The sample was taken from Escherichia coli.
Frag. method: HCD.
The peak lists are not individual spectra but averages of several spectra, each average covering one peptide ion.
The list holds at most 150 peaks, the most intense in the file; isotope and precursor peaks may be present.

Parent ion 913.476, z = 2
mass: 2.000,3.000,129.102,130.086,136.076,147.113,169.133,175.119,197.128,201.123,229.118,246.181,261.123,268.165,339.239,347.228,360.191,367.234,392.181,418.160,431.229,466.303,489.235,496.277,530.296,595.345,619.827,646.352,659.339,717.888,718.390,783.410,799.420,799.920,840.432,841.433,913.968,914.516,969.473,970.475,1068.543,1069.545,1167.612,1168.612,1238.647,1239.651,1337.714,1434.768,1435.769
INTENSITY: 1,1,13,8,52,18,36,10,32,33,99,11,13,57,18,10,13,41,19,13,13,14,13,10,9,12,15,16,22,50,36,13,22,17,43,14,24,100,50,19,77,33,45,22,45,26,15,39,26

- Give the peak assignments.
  {"147.113": "y1", "246.181": "y2", "347.228": "y3", "646.352": "y6", "783.410": "y7", "840.432": "y8", "969.473": "y9", "1068.543": "y10", "1167.612": "y11", "1238.647": "y12", "619.827": "y12(2+)", "1337.714": "y13", "1434.768": "y14", "717.888": "y14(2+)", "799.420": "y15(2+)", "229.118": "b2", "392.181": "b3", "489.235": "b4", "659.339": "b6", "129.102": "y1-H2O", "130.086": "y1-NH3", "201.123": "a2", "169.133": "int. PV-CO", "197.128": "int. PV", "261.123": "int. YP", "268.165": "int. PVA", "360.191": "int. YPV", "367.234": "int. PVAV", "431.229": "int. YPVA", "466.303": "int. PVAVV", "595.345": "int. PVAVVE", "136.076": "imm Y", "718.390": "y14(2+) iso1", "799.920": "y15(2+) iso1", "841.433": "y8 iso1", "970.475": "y9 iso1", "1069.545": "y10 iso1", "1168.612": "y11 iso1", "1239.651": "y12 iso1", "1435.769": "y14 iso1"}

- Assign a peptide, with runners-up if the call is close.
  VEYPVAVVEGHNNATVK, 99%